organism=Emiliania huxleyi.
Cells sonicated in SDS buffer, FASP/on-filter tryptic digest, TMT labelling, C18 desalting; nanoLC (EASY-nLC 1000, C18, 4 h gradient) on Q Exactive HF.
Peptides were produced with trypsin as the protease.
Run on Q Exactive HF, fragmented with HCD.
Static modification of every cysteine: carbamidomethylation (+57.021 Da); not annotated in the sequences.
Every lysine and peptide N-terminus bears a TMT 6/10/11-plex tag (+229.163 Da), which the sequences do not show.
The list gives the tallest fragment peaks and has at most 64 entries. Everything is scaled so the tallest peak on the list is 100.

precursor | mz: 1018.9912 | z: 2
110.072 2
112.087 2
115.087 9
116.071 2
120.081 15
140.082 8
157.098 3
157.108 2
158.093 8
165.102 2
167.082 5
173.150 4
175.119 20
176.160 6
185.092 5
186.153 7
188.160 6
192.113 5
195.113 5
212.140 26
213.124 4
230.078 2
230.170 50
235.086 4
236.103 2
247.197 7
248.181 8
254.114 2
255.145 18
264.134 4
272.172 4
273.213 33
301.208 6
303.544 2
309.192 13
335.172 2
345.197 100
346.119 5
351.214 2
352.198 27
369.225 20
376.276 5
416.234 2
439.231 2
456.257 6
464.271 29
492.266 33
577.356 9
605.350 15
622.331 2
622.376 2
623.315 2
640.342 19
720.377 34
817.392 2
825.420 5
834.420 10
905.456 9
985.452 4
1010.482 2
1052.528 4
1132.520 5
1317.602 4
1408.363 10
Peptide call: DFLDNAFCGQPSSPPR (firm)
Error: +2.6 ppm
Share of listed intensity explained: 73%
Backbone bonds with an ion: 13 of 15
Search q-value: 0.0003
Order taken from the database: G9-Q10, P11-S12
Matched peaks: y1 +R (175.119), y2 +P (272.172), y3 +P (369.225), y4 +S (456.257), y6 +PS (640.342), y8 +GQ (825.420), y9 +C (985.452), y10 +F (1132.520), y12 +NA (1317.602), b1 +D (345.197), b2 +F (492.266), b3 +L (605.350), b4 +D (720.377), b5 +N (834.420), b6 +A (905.456), b7 +F (1052.528), y1-H2O (157.108), y1-NH3 (158.093), y2-NH3 (255.145), y3-H2O (351.214), y3-NH3 (352.198), y4-NH3 (439.231), y6-H2O (622.331), y6-NH3 (623.315), b5-NH3 (817.392), a2 (464.271), a3 (577.356), prec-NH3^2+ (1010.482), int(PS-CO) (157.098), int(PS-H2O) (167.082), int(PS) (185.092), int(PP) (195.113), int(DN) (230.078), int(CGQ) (346.119), R-NH3 immonium (112.087), F immonium (120.081), cleaved tag (230.170)